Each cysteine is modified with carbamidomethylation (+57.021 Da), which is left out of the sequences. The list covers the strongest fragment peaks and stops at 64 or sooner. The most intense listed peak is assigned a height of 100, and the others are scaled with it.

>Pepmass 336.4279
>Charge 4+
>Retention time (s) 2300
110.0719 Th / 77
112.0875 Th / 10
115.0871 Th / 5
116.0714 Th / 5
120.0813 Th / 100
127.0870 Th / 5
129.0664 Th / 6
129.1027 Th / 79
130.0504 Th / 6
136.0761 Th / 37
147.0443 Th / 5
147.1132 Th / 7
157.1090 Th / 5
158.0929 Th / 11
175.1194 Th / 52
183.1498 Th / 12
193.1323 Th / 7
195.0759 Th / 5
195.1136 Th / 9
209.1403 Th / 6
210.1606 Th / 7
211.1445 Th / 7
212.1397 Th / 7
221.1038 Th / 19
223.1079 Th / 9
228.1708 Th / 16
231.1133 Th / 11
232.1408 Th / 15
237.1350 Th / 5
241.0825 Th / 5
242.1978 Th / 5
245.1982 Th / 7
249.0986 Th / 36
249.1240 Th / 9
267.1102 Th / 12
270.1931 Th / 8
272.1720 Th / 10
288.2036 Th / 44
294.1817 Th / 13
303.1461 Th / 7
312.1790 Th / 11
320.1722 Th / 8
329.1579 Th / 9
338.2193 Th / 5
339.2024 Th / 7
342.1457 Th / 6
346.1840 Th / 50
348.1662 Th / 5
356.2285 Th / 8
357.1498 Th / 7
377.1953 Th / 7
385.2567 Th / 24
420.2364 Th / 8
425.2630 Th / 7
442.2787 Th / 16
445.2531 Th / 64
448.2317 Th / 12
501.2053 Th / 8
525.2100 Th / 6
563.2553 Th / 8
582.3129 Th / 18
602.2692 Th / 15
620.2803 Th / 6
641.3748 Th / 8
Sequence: KVQEFEHVNGR
Match probability: 99%
Modifications: none
Theoretical neutral mass: 1341.6789 Da
Intensity explained: 52%
Backbone bonds with an ion: 7 of 10
Source protein: Chromodomain-helicase-DNA-binding protein 4 (CHD4, Q14839)
Protein positions: 1505-1515
Precursor neutral mass: 1341.682 Da
Order not shown by the fragments: K1-V2, E4-E6
Labelled peaks: 120.0813 imm(F); 110.0719 imm(H); 445.2531 y4; 175.1194 y1; 346.1840 y3; 249.0986 EH-H2O internal; 582.3129 y5; 228.1708 b2; 232.1408 y2; 267.1102 EH internal; 448.2317 precursor+++; 158.0929 y1-NH3; 112.0875 imm(R-NH3); 329.1579 y3-NH3; 356.2285 b3; 211.1445 b2-NH3; 210.1606 b2-H2O; 339.2024 b3-NH3; 209.1403 HV-CO internal; 157.1090 y1-H2O; 237.1350 HV internal; 338.2193 b3-H2O

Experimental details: Organism of origin: Homo sapiens. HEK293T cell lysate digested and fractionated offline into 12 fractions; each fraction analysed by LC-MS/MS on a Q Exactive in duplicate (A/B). Digestion protease: trypsin. Spectra were acquired by HCD fragmentation.